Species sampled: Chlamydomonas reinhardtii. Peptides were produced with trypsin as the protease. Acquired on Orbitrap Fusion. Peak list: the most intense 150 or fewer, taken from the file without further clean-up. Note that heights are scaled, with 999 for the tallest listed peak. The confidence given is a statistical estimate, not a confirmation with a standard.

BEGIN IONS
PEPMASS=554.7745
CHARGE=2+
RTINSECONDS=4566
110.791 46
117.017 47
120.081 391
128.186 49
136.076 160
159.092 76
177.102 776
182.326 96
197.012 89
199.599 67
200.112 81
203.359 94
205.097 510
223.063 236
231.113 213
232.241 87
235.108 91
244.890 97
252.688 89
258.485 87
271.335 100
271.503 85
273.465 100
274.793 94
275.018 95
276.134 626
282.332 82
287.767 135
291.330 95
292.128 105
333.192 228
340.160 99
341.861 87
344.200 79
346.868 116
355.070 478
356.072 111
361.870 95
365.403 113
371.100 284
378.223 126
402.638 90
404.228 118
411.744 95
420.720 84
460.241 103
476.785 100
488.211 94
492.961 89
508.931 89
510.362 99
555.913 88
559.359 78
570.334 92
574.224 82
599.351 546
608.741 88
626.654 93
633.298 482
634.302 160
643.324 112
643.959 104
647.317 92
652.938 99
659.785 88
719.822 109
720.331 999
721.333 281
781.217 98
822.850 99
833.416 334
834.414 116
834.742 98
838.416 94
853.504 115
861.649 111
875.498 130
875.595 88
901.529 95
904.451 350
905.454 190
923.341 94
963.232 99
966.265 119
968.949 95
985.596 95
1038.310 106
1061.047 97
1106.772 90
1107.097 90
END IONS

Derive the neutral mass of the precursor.
1107.534 Da, the result of (m/z minus 1.00728) times 2.

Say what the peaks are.
333.19 y2; 404.23 y3; 633.30 y6; 720.33 y7; 833.42 y8; 904.45 y9; 205.10 b2; 276.13 b3; 177.10 a2; 120.08 imm(F); 159.09 imm(W); 634.30 y6+i; 721.33 y7+i; 834.41 y8+i; 905.45 y9+i

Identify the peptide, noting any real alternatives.
GFAISGGDAWK
Assignment confidence: 0.99

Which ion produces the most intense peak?
The signal at m/z 720.331 is annotated y7: the last 7 residues (SGGDAWK), charge 1+.

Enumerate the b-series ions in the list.
b2 and b3.